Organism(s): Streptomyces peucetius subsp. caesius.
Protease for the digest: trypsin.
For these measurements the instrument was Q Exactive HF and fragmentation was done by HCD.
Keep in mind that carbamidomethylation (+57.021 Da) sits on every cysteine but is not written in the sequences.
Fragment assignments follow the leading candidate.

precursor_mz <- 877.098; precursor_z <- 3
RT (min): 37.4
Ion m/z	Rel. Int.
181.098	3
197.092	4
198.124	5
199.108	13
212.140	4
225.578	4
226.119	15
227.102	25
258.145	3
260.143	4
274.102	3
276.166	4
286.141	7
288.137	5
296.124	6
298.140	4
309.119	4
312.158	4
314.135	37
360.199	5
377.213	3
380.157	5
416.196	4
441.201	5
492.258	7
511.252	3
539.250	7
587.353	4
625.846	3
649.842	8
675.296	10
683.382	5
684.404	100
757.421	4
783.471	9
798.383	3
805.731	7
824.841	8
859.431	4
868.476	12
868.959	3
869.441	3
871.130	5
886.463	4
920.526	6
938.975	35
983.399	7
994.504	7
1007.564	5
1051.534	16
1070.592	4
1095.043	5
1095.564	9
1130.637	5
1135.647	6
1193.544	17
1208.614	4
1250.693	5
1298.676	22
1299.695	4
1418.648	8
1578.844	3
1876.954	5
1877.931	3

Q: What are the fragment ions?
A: 684.404 y6, 314.135 internal PES, 938.975 y17 2+, 227.102 internal PE, 1051.534 y19 2+, 226.119 internal PQ, 199.108 internal PE-CO, 783.471 y7, 805.731 y22 3+, 539.250 internal PESPQ, 994.504 y18-NH3 2+, 1135.647 y10, 920.526 y8, 296.124 internal PES-H2O, 1095.043 y20 2+, 1007.564 y9, 198.124 internal PQ-CO, 441.201 b4, 1250.693 y11, 1876.954 y17, 587.353 y5, 197.092 b2-H2O, 298.140 internal APE, 276.166 y2, 312.158 b3, 625.846 y11 2+, 798.383 y14 2+, 377.213 y3

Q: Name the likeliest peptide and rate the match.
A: {"(+42.01)-TAPESPQPIADDDDKSHVPPLTTR": 0.99}